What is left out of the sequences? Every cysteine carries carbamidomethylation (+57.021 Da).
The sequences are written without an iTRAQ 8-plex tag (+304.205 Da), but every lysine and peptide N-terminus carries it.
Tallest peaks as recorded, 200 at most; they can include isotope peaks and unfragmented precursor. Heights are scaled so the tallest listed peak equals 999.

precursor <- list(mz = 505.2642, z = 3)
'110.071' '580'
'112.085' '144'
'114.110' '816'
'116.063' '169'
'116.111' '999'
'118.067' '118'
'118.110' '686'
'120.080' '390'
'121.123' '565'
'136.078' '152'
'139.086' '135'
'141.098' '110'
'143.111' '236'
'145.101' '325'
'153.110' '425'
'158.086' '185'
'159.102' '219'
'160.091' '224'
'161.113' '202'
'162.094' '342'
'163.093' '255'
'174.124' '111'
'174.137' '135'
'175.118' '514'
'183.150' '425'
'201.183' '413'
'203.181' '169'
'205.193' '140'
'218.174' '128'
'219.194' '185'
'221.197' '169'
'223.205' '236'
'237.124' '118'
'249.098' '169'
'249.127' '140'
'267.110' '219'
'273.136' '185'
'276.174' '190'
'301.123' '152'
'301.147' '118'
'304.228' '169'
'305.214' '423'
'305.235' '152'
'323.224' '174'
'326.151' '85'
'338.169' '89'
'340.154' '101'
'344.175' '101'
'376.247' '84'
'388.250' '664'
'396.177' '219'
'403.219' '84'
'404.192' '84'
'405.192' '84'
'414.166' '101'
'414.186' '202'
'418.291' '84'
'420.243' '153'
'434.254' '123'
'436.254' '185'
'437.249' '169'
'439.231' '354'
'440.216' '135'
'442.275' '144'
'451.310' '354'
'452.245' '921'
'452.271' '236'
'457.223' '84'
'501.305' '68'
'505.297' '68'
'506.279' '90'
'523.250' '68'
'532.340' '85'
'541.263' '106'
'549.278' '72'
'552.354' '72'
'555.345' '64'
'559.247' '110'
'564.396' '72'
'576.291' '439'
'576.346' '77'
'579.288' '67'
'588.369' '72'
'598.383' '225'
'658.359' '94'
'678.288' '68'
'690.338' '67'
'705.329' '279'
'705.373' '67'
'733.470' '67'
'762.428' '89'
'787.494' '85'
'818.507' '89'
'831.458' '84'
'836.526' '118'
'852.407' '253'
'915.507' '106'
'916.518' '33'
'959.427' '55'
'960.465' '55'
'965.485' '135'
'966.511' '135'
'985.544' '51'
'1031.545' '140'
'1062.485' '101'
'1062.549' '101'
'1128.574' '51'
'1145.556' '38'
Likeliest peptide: M[Oxidation]PLFEHYTR
Reliability: firm
Other candidates: none
Modifications: oxidation on M1 | Chemical formula: C62[13C]7H104N17[15N]O18S | Theoretical neutral mass: 1512.7702 Da | Explained intensity: 33% | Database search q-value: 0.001 | Source protein: Cytosol aminopeptidase (LAP3, A0ABI7ZES9)
What each peak is:
110.071 → immonium H
114.110 → reporter
116.111 → reporter
118.110 → reporter
136.078 → immonium Y
175.118 → y1
305.214 → intact tag
439.231 → y3
452.245 → b1
523.250 → y8-NH3²⁺
576.291 → y4
598.383 → b3-CH4SO
705.329 → y5
852.407 → y6
965.485 → y7
1062.549 → y8

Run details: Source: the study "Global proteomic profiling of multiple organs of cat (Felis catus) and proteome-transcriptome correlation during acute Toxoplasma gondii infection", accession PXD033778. The sample was sourced from Felis catus. Conditions of this sample: time: 7 days post-infection. The proteins underwent trypsin digestion. The mass spectrometer was TripleTOF 5600.